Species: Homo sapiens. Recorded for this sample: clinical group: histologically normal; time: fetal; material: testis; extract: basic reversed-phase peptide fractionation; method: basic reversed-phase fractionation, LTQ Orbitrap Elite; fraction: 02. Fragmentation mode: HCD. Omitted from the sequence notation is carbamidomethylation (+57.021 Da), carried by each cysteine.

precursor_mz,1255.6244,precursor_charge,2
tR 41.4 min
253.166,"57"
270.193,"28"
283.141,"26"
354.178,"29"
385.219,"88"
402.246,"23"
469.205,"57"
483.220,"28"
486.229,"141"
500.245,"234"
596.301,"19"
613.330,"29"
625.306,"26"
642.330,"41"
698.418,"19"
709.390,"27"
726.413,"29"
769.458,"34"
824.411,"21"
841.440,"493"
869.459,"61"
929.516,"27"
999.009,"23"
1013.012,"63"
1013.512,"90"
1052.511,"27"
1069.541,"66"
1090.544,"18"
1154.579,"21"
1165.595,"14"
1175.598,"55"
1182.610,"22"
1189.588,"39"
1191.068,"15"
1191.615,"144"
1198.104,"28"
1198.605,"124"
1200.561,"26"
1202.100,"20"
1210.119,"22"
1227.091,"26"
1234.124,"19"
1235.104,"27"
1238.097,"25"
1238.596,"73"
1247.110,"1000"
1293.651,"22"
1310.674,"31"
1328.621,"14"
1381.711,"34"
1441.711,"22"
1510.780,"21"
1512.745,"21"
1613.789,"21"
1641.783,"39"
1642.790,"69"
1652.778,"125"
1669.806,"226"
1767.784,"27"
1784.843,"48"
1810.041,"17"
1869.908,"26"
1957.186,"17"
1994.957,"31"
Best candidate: LRDDLLDCQAQLAEQVRPGQAN
Reliability: high
Runners-up: n/a
Bonds covered: 15 of 21; Protein: EMILIN-3 (EMILIN3, Q9NT22); Observed mass: 2509.234 Da; Order not fixed by the main ion series: L1-R2, C8-Q9, Q15-V16, P18-A21
Peaks accounted for:
253.166,"57" [b2-17]
270.193,"28" [b2]
283.141,"26" [internal PGQ]
354.178,"29" [internal PGQA]
385.219,"88" [b3]
402.246,"23" [?]
469.205,"57" [y5-17]
483.220,"28" [b4-17]
486.229,"141" [y5]
500.245,"234" [b4]
596.301,"19" [b5-17]
613.330,"29" [b5]
625.306,"26" [y6-17]
642.330,"41" [y6]
698.418,"19" [a6]
709.390,"27" [b6-17]
726.413,"29" [b6]
769.458,"34" [?]
824.411,"21" [b7-17]
841.440,"493" [b7]
869.459,"61" [y8]
929.516,"27" [?]
999.009,"23" [?]
1013.012,"63" [b17^2]
1013.512,"90" [b17^2 isotope]
1052.511,"27" [y10-17]
1069.541,"66" [y10]
1090.544,"18" [?]
1154.579,"21" [?]
1165.595,"14" [y11-17]
1175.598,"55" [?]
1182.610,"22" [y11]
1189.588,"39" [b21^2]
1191.068,"15" [?]
1191.615,"144" [?]
1198.104,"28" [?]
1198.605,"124" [?]
1200.561,"26" [b10]
1202.100,"20" [?]
1210.119,"22" [?]
1227.091,"26" [?]
1234.124,"19" [?]
1235.104,"27" [?]
1238.097,"25" [?]
1238.596,"73" [?]
1247.110,"1000" [precursor-17^2]
1293.651,"22" [y12-17]
1310.674,"31" [y12]
1328.621,"14" [b11]
1381.711,"34" [y13]
1441.711,"22" [b12]
1510.780,"21" [?]
1512.745,"21" [b13]
1613.789,"21" [a14]
1641.783,"39" [b14]
1642.790,"69" [b14 isotope]
1652.778,"125" [y15-17]
1669.806,"226" [y15]
1767.784,"27" [?]
1784.843,"48" [y16]
1810.041,"17" [?]
1869.908,"26" [?]
1957.186,"17" [?]
1994.957,"31" [?]